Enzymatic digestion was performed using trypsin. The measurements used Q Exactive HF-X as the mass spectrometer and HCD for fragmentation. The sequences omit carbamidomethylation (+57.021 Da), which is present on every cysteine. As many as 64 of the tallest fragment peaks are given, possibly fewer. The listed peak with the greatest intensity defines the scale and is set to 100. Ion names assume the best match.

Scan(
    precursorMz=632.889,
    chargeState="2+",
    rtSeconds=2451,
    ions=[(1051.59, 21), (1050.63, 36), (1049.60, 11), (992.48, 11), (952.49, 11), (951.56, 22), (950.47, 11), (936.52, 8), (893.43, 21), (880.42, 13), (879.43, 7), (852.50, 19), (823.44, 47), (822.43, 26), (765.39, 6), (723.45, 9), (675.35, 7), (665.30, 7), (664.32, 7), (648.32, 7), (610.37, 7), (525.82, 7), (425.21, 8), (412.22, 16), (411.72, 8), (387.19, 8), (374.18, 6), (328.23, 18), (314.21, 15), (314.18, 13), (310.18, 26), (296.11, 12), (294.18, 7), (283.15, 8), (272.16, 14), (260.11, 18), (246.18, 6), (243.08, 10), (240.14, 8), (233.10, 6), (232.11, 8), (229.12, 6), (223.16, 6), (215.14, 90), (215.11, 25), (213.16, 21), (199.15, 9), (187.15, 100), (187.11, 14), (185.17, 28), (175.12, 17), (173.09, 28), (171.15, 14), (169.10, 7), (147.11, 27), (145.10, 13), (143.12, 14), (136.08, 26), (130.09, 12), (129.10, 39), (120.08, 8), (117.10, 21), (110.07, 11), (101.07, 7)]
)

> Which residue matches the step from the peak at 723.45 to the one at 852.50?
The peaks are 129.05 apart, matching glutamate (E) with residue mass 129.04.

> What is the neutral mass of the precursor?
The value is 1263.763 Da, the product of (m/z − 1.00728) and 2.

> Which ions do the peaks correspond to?
a2 (187.15), b2 (215.14), y1-H2O (129.10), y9 (1050.63), y1 (147.11), imm. Y (136.08), y8 (951.56), y7 (852.50), b3 (314.21), int(EIA) (314.18), y1-NH3 (130.09), y6 (723.45), y5 (610.37), y9++ (525.82)

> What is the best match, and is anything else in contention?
{"TIVVEIATYKK": 0.98}

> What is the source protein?
Small ribosomal subunit protein uS17 (rpsQ, A0A2R7ZTT8, Carnobacterium divergens), residues 23 to 33 (other genes whose proteins hold it: 1).